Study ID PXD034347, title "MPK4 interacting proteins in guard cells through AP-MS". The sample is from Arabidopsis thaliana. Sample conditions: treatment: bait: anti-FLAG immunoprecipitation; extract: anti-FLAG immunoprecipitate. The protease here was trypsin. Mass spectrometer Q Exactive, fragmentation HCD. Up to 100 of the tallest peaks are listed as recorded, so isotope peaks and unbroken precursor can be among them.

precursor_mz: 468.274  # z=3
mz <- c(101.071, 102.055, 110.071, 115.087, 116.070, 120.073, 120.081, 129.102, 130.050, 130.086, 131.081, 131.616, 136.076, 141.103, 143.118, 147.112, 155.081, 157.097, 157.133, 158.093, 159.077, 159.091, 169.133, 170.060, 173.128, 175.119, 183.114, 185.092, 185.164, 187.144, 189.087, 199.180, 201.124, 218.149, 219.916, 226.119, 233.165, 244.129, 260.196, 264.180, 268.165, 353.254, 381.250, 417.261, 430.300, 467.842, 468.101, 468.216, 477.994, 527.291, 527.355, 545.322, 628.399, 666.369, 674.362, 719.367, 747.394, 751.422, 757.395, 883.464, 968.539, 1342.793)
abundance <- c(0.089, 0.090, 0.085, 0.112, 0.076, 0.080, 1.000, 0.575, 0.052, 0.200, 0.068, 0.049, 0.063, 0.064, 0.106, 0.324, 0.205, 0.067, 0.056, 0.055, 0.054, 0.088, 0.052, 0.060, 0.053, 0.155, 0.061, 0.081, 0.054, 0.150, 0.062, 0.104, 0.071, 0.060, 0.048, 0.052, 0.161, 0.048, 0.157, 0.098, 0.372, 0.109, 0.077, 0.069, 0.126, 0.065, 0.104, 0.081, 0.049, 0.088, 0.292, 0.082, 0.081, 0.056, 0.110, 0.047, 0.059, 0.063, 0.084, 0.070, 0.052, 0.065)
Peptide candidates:
* FLRQETTPGLIK (confidence 0.99)
Modifications: none | Elemental formula: C64H107N17O18 | Calculated monoisotopic mass: 1401.7980 Da | Matched intensity: 61% | Cleavages seen: 9 of 11 | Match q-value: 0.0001 | Protein's organism: Arabidopsis thaliana
Peak annotations: 101.071: immonium Q, 102.055: immonium E, 120.081: immonium F, 129.102: y1-H2O, 130.086: y1-NH3, 147.112: y1, 155.081: internal-PG, 187.144: y3 2+, 233.165: a2, 260.196: y2, 264.180: y5 2+, 268.165: internal-PGL, 381.250: internal-PGLI, 417.261: b3, 430.300: y4, 527.291: internal-LRQE, 527.355: y5, 545.322: b4, 628.399: y6, 674.362: b5, 757.395: b6-H2O, 968.539: y9-H2O